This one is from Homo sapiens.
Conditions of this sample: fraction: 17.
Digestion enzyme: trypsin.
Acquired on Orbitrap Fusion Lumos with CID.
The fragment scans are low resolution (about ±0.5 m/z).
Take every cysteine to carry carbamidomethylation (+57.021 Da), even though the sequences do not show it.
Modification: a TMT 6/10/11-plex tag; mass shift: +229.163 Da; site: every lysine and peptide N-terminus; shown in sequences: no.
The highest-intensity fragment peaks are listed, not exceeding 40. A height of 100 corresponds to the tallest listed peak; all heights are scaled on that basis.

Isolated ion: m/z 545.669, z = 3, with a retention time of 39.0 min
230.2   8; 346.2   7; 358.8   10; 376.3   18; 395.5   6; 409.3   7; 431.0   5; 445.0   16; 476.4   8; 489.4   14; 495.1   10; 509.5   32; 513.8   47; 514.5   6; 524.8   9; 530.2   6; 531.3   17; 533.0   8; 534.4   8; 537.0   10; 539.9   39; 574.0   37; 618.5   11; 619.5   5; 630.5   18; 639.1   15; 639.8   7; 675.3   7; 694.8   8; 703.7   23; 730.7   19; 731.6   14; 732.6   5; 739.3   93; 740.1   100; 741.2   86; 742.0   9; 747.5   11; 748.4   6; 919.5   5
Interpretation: EKTAEEIK (prob. 99%)
Mods: only the fixed ones; Chemical formula: C64[13C]12H130N13[15N]3O22; Matched intensity: 32%; Backbone bonds with an ion: 7 of 7; Protein: ATP synthase mitochondrial F1 complex assembly factor 1 (ATPAF1, Q5TC12); Protein positions: 155-162; Species: Homo sapiens
Explained peaks:
358.8 b2++
376.3 y1
409.3 b3++
445.0 b4++
489.4 y2
509.5 b5++
539.9 prec-H2O+++
574.0 b6++
618.5 y3
619.5 y3 13C
630.5 b7++
639.1 y7++
747.5 y4
748.4 y4 13C
919.5 y6